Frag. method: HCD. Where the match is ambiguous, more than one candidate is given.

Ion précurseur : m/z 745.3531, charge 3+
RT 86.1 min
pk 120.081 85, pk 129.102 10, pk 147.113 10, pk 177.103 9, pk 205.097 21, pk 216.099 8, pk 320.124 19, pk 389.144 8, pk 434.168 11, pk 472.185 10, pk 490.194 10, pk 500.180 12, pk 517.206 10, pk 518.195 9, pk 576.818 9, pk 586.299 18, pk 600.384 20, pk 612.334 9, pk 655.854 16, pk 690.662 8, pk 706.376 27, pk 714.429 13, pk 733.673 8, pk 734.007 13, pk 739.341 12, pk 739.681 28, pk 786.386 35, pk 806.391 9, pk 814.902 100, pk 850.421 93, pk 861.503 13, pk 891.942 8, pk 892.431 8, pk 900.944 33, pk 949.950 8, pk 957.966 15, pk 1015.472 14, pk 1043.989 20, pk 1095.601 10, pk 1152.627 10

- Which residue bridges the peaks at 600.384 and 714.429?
  They sit 114.045 apart, and that matches asparagine (N) (residue mass 114.043).

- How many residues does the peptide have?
  The peptide is 21 residues long.

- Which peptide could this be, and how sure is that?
  FGDNTAGC[Carbamidomethyl]TSAGPHFNPLSRK
Estimated probability: 99%
Next best: none

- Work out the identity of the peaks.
  147.11  y1+ +K
600.38  y5+
714.43  y6+ +N
861.50  y7+ +F
1095.60  y9+ +PH
1152.63  y10+ +G
576.82  y10++
612.33  y11++ +A
655.85  y12++ +S
706.38  y13++ +T
786.39  y14++ +C[Carbamidomethyl]
814.90  y15++ +G
850.42  y16++ +A
900.94  y17++ +T
957.97  y18++ +N
1015.47  y19++ +D
1043.99  y20++ +G
205.10  b2+ +FG
320.12  b3+ +D
434.17  b4+ +N
129.10  y1-H2O+
806.39  y15-NH3++
891.94  y17-H2O++
892.43  y17-NH3++
517.21  b5-H2O+
177.10  a2+
739.34  precursor-H2O+++
739.68  precursor-NH3+++
216.10  NT internal
120.08  imm F

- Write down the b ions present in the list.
  b2, b3 and b4.